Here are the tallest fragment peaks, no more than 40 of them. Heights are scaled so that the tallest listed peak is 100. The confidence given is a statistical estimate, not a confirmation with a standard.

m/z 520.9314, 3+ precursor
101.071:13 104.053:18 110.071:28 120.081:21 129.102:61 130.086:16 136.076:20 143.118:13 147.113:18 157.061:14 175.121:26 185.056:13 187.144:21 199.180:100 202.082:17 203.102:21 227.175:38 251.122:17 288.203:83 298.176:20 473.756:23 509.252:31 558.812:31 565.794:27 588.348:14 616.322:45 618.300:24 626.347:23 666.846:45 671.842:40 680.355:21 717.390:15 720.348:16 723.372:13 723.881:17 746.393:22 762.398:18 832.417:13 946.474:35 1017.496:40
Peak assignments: 101.071 immonium Q | 175.121 y1 | 185.056 b2-NH3 | 202.082 b2 | 473.756 y7^2+ | 558.812 y9^2+ | 616.322 y10^2+ | 618.300 y4 | 671.842 y11-NH3^2+ | 680.355 y11^2+ | 746.393 y5
Peptide call: SNQN(+0.98)GLSIKEWQR
Confidence: near certain
Formula: C66H105N21O23; Monoisotopic mass: 1559.7692 Da; Intensity explained: 25%; Backbone bonds with an ion: 7 of 12; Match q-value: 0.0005

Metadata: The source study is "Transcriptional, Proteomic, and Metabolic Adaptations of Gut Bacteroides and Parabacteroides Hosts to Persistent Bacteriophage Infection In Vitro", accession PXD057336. Pellets and lyophilized supernatants were lysed in SDS/TEAB, reduced with DTT, alkylated with IAA and trypsin-digested on S-Trap columns. 1D nanoLC-MS/MS ran on a 75 cm C18 column with a 140 min gradient on an Orbitrap Exploris 480, top-15 DDA. The protein sample was treated with trypsin for digestion. Note that the data were acquired on Orbitrap Exploris 480 with HCD fragmentation.